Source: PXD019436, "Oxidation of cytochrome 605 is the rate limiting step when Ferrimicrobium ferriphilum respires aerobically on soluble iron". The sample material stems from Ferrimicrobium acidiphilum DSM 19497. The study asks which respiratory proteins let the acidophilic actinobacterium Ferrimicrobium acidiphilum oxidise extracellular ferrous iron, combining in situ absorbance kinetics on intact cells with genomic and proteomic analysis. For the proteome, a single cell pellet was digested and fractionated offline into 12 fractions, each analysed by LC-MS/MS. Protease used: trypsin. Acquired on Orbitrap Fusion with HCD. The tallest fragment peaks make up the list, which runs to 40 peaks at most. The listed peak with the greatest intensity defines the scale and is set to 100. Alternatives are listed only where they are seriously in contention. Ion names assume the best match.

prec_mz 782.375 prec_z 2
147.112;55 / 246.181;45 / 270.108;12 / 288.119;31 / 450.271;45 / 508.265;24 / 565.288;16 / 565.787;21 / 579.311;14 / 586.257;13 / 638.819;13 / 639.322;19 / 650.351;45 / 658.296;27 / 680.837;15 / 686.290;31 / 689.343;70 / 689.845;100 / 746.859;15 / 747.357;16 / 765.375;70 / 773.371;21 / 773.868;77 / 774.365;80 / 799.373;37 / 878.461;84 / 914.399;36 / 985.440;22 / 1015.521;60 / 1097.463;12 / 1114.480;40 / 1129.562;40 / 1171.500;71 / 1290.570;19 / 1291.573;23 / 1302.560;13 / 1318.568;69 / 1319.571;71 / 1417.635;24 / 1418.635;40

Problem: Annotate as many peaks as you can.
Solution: 147.112 y1 | 246.181 y2 | 450.271 y4 | 579.311 y5 | 650.351 y6 | 765.375 y7 | 878.461 y8 | 1015.521 y9 | 508.265 y9^2+ | 1129.562 y10 | 565.288 y10^2+ | 638.819 y11^2+ | 689.343 y12^2+ | 746.859 y13^2+ | 288.119 b3 | 686.290 b6 | 799.373 b7 | 914.399 b8 | 985.440 b9 | 1114.480 b10 | 1171.500 b11 | 586.257 b11^2+ | 1318.568 b12 | 1417.635 b13 | 680.837 y12-NH3^2+ | 270.108 b3-H2O | 1097.463 b10-NH3 | 658.296 a6 | 1290.570 a12 | 773.371 prec-H2O^2+ | 773.868 prec-NH3^2+ | 565.787 y10^2+ iso1 | 639.322 y11^2+ iso1 | 689.845 y12^2+ iso1 | 747.357 y13^2+ iso1 | 774.365 prec-NH3^2+ iso1 | 1291.573 a12 iso1 | 1319.571 b12 iso1 | 1418.635 b13 iso1

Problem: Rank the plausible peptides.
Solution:
  ADTFNHLDAEGFVK (prob. 0.99)